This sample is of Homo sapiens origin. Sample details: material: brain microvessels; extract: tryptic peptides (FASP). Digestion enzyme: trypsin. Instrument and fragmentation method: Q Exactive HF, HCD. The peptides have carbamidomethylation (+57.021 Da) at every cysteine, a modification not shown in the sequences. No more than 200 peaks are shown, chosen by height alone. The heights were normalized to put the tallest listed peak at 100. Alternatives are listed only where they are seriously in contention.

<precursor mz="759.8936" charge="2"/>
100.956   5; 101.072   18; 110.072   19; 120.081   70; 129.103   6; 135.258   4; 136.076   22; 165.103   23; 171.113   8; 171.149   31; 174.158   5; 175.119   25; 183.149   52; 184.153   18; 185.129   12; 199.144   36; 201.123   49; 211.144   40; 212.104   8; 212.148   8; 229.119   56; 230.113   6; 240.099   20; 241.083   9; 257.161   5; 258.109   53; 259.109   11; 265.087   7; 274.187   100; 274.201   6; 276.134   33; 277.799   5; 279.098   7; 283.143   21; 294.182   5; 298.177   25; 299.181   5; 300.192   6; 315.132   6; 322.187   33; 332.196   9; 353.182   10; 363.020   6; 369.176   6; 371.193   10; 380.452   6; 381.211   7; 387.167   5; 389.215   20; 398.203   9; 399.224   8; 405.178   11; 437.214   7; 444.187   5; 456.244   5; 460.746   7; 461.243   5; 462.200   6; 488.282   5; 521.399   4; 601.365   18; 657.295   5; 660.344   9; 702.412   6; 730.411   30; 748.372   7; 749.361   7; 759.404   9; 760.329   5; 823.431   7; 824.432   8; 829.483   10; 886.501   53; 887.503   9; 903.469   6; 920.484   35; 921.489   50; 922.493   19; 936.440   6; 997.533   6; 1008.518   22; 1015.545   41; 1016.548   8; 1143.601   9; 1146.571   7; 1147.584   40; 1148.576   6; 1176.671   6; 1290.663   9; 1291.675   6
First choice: VEFQEGVELVDVR (0.99)
Modifications: none | Monoisotopic mass: 1517.7726 Da | Mass error: +0.0 ppm | Share of listed intensity explained: 39% | Cleavages seen: 11 of 12 | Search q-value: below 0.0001 | From protein: Integrin beta-4 (ITGB4, P16144) | Protein's organism: Homo sapiens | Cleavage: one end was not made by the enzyme | Residues whose order the peaks leave open: V1-E2
Peak labels:
y1	175.119
y2	274.187
y3	389.215
y4	488.282
y5	601.365
y6	730.411
y7	829.483
y8	886.501
y9	1015.545
y10	1143.601
y11	1290.663
b2	229.119
y2-NH3	257.161
y9-H2O	997.533
a2	201.123
int. QEG	315.132
int. EFQ-H2O	387.167
int. GVEL	399.224
int. EFQ	405.178
int. FQEG	462.200
immonium Q	101.072
immonium F	120.081
y8 13C	887.503
y9 13C	1016.548
y11 13C	1291.675